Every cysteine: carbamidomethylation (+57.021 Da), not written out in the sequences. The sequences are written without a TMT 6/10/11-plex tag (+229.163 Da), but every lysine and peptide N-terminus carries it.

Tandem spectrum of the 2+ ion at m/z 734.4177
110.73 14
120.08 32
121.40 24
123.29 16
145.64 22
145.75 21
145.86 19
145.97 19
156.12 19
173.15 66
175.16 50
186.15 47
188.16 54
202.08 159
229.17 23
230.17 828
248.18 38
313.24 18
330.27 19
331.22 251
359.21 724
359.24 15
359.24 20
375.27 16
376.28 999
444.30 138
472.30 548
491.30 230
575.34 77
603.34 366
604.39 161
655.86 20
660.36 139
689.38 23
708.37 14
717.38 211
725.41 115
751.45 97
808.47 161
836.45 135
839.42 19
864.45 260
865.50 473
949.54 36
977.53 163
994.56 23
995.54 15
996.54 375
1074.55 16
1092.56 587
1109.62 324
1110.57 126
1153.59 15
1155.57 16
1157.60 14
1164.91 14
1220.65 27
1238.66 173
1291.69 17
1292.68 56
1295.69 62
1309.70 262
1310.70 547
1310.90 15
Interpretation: ELMGGFLDK
Assignment confidence: high, 99%
Chemical formula: C61[13C]8H112N12[15N]2O18S
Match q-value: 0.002
Ion assignments: immonium F 120.08; whole tag 230.17; a1 331.22; b1 359.21; y1 376.28; a2 444.30; b2 472.30; y2 491.30; a3 575.34; b3 603.34; y3 604.39; b4 660.36; a5 689.38; b5 717.38; prec-18^2 725.41; y4 751.45; y5 808.47; a6 836.45; b6 864.45; y6 865.50; a7 949.54; b7 977.53; y7 996.54; b8-18 1074.55; b8 1092.56; y8 1109.62

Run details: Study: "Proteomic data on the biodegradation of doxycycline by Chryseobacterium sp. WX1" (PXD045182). The sample was sourced from Chryseobacterium sp. P567. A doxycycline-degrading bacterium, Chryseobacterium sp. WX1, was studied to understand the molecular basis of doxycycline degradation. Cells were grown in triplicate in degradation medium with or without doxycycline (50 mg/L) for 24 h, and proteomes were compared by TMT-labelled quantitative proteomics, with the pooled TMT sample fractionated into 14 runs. Conditions of this sample: strain: WX1; material: cells; time: 24 h; medium: doxycycline degradation medium. Cleaved with trypsin. The spectra come from Orbitrap Exploris 480, and fragmentation was by HCD.